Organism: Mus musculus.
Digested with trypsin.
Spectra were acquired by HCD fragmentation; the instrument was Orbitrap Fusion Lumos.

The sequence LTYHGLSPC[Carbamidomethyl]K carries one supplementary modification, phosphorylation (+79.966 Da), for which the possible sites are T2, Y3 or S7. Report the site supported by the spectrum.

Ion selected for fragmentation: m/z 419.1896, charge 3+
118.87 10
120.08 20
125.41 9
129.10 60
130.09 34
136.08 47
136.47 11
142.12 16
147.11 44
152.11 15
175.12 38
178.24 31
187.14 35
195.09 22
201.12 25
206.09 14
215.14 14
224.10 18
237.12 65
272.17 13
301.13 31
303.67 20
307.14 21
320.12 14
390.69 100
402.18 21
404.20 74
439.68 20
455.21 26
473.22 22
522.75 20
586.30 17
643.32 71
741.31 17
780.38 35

There is a fit between y7²⁺ at 439.68 and y6 at 741.31 and S7, and none between y7²⁺ at 439.68 and y6 at 741.31 and Y3. The modification must be on S7, not on T2, to fit b2 at 215.14, y7²⁺ at 439.68 and y6 at 741.31. The modified residue is S7: LTYHGLS[Phospho]PC[Carbamidomethyl]K.

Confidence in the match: 99%
What each peak is: 129.10 = y1-H2O; 130.09 = y1-NH3; 136.08 = imm. Y; 147.11 = y1; 187.14 = a2; 195.09 = int. HG; 215.14 = b2; 301.13 = int. YH; 307.14 = y2; 390.69 = y7-H3PO4²⁺; 402.18 = int. TYH; 404.20 = y3; 439.68 = y7²⁺; 473.22 = y4-H3PO4; 522.75 = y9-H3PO4²⁺; 586.30 = y5-H3PO4; 643.32 = y6-H3PO4; 741.31 = y6; 780.38 = y7-H3PO4